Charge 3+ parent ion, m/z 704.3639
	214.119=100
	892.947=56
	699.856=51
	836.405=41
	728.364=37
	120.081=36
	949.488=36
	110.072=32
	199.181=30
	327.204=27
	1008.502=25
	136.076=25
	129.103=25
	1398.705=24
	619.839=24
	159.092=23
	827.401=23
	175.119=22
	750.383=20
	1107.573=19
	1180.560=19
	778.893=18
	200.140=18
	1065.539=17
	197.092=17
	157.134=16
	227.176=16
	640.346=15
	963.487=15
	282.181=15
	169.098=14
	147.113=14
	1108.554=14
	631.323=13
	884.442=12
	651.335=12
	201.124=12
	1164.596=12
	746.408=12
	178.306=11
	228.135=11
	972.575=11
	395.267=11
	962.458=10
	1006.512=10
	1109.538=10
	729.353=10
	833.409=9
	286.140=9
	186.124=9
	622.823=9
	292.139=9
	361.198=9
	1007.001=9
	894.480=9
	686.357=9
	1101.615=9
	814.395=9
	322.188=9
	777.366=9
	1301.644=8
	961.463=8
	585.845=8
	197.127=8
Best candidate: VNLID(cam)TPGHVDFTLEVER
Probability: 0.70
Ion assignments:
mz,ion
110.07,imm(H)
120.08,imm(F)
175.12,y1+
186.12,a2+
197.09,b2-NH3+
199.18,int. LI-CO
200.14,int. NL-CO
214.12,b2+
227.18,int. LI
228.14,int. NL
286.14,int. ID(cam)
292.14,int. PGH
327.20,b3+
622.82,y10++
651.34,y11++
699.86,y12++
746.41,y6+
750.38,y13++
827.40,y14-H2O++
836.41,y14++
892.95,y15++
949.49,y16++
1006.51,y17++
1008.50,y8+
1107.57,y9+
1301.64,y11+
1398.71,y12+

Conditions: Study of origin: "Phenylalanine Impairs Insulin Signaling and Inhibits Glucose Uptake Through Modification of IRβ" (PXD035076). Species: Homo sapiens. The sample: strain: HepG2; material: cells; genotype: ectopic expression of FLAG-tagged insulin receptor; extract: anti-FLAG immunoprecipitation of insulin receptor, on-bead trypsin digest. The enzyme used for digestion was trypsin. Note that the data were acquired on Orbitrap Fusion Lumos with HCD fragmentation.